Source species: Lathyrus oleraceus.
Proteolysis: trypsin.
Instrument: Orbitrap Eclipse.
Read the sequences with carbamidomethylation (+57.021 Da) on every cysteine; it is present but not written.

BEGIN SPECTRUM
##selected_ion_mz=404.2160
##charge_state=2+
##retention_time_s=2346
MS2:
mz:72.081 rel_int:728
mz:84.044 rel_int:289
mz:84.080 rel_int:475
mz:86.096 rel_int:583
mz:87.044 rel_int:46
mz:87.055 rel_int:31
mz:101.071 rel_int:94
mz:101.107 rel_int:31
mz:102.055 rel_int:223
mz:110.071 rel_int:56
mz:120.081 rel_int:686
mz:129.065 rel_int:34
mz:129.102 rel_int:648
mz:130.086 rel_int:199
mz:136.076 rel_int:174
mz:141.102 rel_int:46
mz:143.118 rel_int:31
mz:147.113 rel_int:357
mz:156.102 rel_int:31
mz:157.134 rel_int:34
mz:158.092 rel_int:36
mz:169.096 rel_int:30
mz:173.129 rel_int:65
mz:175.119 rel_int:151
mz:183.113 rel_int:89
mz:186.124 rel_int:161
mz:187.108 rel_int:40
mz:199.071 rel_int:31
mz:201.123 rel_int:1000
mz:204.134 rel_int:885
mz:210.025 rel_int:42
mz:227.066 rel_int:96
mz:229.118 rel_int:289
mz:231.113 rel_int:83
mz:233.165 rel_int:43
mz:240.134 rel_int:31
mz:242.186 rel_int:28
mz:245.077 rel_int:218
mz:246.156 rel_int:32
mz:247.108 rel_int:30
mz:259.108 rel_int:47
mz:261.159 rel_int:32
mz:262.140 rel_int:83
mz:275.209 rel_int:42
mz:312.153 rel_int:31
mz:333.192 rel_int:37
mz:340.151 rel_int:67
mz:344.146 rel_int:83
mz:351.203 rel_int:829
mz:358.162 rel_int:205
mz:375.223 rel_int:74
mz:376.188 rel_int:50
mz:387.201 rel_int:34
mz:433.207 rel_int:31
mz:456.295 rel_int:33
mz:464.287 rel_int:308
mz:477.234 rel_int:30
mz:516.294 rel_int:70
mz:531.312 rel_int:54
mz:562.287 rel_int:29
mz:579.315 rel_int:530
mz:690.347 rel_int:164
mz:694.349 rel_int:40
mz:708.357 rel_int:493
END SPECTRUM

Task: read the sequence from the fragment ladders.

Precursor neutral mass is 806.417 Da (m/z 404.2160, charge state 2+).

y ladder from the C-terminus, baseline water + proton = 19.018:
y1 147.113: +128.095 = K
y2 204.134: +57.021 = G
y3 351.203: +147.069 = F
y4 464.287: +113.084 = L/I
y5 579.315: +115.028 = D
y6 708.357: +129.042 = E
How far from the last y ion to MH+? 99.07 = V

b series, N-terminal end first, starting from the mass of a proton (1.007):
b2 229.118: +228.111 = a mass that would fit D + L/I, or E + V, or M + P
b3 344.146: +115.028 = D

Matched to VEDLFGK, 806.417 Da calc. These steps cannot tell L from I.

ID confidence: 0.99
Ions assigned: 72.081 immonium V, 84.044 immonium E-H2O, 84.080 immonium K-NH3, 86.096 immonium L/I, 101.107 immonium K, 102.055 immonium E, 120.081 immonium F, 129.102 y1-H2O, 130.086 y1-NH3, 147.113 y1, 186.124 y2-H2O, 187.108 y2-NH3, 201.123 a2, 204.134 y2, 227.066 internal ED-H2O, 229.118 b2, 233.165 internal LF-CO, 245.077 internal ED, 261.159 internal LF, 333.192 y3-H2O, 340.151 internal EDL-H2O, 344.146 b3, 351.203 y3, 358.162 internal EDL, 376.188 internal DLF, 433.207 internal DLFG, 464.287 y4, 562.287 y5-NH3, 579.315 y5, 690.347 y6-H2O, 708.357 y6